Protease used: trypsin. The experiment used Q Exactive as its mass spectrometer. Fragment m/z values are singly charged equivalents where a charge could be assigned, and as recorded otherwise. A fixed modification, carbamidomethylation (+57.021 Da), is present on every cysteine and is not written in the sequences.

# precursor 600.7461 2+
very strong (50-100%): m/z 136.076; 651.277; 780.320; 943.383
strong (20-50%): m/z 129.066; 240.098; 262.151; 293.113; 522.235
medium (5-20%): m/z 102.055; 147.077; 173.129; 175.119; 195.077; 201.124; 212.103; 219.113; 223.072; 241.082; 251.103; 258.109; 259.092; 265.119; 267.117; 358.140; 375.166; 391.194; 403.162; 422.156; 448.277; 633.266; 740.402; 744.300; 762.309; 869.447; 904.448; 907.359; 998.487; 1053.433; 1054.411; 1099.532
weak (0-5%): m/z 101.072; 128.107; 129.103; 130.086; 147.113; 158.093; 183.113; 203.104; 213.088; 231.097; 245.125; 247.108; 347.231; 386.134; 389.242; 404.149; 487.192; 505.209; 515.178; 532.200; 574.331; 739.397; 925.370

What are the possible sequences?
EQYEEMESR
Confidence: 0.99
Other candidates: none in contention

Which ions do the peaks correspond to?
immonium Q at 101.07, a1 at 102.06, immonium Y at 136.08, y1-NH3 at 158.09, y1 at 175.12, internal EE-CO at 231.10, b2-H2O at 240.10, b2-NH3 at 241.08, y2-NH3 at 245.13, b2 at 258.11, internal EE at 259.09, y2 at 262.15, internal YE-CO at 265.12, internal YE at 293.11, y3 at 391.19, b3-H2O at 403.16, b3-NH3 at 404.15, internal YEE at 422.16, y4-NH3 at 505.21, y4 at 522.24, b4-H2O at 532.20, y5-H2O at 633.27, y5 at 651.28, y6-H2O at 762.31, y6 at 780.32, y7-H2O at 925.37, y7 at 943.38, y8-H2O at 1053.43, y8-NH3 at 1054.41

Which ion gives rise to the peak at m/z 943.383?
Ion y7 is the peak at m/z 943.383: the last 7 residues (YEEMESR), charge 1+.

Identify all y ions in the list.
y1, y2, y3, y4, y5, y6 and y7.

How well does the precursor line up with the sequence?
The theoretical m/z is 600.7455, which gives an error of +1.0 ppm.